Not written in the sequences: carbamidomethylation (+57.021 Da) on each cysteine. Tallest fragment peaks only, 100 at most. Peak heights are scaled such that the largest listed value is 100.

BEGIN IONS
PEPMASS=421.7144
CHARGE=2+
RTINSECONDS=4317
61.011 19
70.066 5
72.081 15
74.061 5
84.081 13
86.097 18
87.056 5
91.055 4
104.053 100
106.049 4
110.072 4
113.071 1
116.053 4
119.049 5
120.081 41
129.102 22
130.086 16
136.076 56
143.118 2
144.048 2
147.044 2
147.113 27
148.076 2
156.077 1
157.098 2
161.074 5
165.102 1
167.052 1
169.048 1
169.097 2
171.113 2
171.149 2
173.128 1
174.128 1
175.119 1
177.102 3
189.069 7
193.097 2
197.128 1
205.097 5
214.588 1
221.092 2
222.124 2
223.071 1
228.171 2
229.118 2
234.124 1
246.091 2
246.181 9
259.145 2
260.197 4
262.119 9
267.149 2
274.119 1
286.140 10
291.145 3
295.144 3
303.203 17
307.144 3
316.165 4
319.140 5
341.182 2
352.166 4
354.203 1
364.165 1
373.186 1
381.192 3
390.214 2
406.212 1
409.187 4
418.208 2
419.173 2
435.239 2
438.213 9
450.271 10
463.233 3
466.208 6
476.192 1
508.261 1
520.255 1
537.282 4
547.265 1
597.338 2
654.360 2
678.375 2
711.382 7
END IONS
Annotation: 72.081 immonium V, 84.081 immonium K-NH3, 104.053 immonium M, 120.081 immonium F, 129.102 y(1)-H2O, 130.086 y(1)-NH3, 147.113 y(1), 157.098 GV internal, 161.074 a(2), 177.102 GF-CO internal, 189.069 b(2), 205.097 GF internal, 228.171 y(2)-H2O, 246.091 b(3), 246.181 y(2), 262.119 GGF internal, 267.149 FF-CO internal, 295.144 FF internal, 303.203 y(3), 352.166 GFF internal, 409.187 GGFF internal, 450.271 y(4), 597.338 y(5), 654.360 y(6), 711.382 y(7)
Top hit: MGGFFGVK (confidence 99%)
PTMs: none; Chemical formula: C40H59N9O9S; Matched intensity: 58%; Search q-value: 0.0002; Order not fixed by the main ion series: none

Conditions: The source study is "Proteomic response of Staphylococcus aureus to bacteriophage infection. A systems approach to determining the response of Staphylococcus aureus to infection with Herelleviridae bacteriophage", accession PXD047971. The sample was taken from Staphylococcus aureus. The sample: strain: SA191REV (sequence type 239); material: cells; medium: LB. The digesting enzyme was trypsin. Instrument | Q Exactive HF.